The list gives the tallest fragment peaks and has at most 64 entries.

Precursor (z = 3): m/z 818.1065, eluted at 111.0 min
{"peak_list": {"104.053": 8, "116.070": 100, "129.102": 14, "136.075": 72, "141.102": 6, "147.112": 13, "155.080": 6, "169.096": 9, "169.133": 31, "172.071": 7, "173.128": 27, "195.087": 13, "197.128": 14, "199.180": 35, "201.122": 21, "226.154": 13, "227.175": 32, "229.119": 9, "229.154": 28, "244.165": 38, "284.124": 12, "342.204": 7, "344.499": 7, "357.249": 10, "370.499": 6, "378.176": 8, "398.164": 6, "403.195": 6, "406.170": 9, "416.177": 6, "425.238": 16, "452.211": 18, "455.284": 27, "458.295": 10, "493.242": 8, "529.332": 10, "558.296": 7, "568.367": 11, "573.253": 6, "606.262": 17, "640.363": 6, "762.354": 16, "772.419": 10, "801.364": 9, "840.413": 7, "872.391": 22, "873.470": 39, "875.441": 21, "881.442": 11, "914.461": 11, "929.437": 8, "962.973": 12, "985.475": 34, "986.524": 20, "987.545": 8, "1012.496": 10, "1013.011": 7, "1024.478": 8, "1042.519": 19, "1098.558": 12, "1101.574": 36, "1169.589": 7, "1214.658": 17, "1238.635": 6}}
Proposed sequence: LLIDICGGEAGPVIDITNEATLPK
Est. probability: 99%
Modified residues: none | Formula: C108H182N26O36S | Error: +1.9 ppm | Share of listed intensity explained: 36% | Cleavages seen: 14 of 23 | Residues the ladder does not order: I3-D4, C6-E9, A10-G11, P12-V13, D15-I16, N18-E19
Peaks accounted for:
* 147.112 = y1
* 244.165 = y2
* 357.249 = y3
* 458.295 = y4
* 529.332 = y5
* 772.419 = y7
* 873.470 = y8
* 1101.574 = y10
* 1214.658 = y11
* 227.175 = b2
* 455.284 = b4
* 568.367 = b5
* 914.461 = b9
* 1042.519 = b11
* 1238.635 = b13
* 129.102 = y1-H2O
* 226.154 = y2-H2O
* 640.363 = y6-H2O
* 199.180 = a2
* 416.177 = int. TNEA
* 425.238 = int. PVID

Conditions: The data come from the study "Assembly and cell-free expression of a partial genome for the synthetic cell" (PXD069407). A multicistronic plasmid carrying several genes relevant to a synthetic cell, forming a partial minimal genome, was expressed in the recombinant PURE cell-free system. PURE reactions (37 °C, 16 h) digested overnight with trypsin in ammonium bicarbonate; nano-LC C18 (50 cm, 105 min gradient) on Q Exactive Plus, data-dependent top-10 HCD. Conditions of this sample: material: cell-free expression reaction (PURE system); time: 16 h at 37 °C; extract: tryptic digest. Proteins were subjected to digestion with trypsin.